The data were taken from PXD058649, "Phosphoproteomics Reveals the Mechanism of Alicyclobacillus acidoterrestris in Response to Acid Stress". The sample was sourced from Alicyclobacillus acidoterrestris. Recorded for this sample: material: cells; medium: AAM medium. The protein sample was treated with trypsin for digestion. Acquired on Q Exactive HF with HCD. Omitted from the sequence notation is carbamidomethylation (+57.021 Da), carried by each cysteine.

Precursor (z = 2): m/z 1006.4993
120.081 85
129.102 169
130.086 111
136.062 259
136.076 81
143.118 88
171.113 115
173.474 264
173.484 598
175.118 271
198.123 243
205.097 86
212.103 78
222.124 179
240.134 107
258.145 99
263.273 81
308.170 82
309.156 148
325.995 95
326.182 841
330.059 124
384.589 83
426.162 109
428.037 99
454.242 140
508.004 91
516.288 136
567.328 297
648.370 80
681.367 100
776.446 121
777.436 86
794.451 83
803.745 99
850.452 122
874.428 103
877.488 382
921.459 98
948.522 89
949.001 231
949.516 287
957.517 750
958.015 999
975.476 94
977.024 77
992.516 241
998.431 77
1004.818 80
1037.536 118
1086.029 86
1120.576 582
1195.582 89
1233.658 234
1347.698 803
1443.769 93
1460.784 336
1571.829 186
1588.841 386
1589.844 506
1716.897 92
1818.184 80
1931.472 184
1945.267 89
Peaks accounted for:
175.118 → y1 +R
516.288 → y4 +NQV
776.446 → y6 +FL
877.488 → y7 +T
992.516 → y8 +D
1120.576 → y9 +Q
1233.658 → y10 +I
1347.698 → y11 +N
1460.784 → y12 +I
1588.841 → y13 +Q
1716.897 → y14 +Q
1443.769 → y12-NH3
198.123 → b2-H3PO4
326.182 → b3-H3PO4
454.242 → b4-H3PO4
567.328 → b5-H3PO4
681.367 → b6-H3PO4
794.451 → b7-H3PO4
1037.536 → b9-H3PO4
957.517 → p-H3PO4²⁺
120.081 → imm. F
958.015 → p-H3PO4²⁺ isotope
1589.844 → y13 isotope
Candidates, best first: {"S[+79.9663]KQQINIQDTFLNQVR": "almost certain, 99%"}
Modified residues: phosphorylation on S1
Formula: C83H139N26O30P
Calculated mass: 2010.9888 Da
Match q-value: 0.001
Species: Alicyclobacillus acidoterrestris
Measured neutral mass: 2010.984 Da
Residues whose order the peaks leave open: S1-K2, F11-L12, N13-V15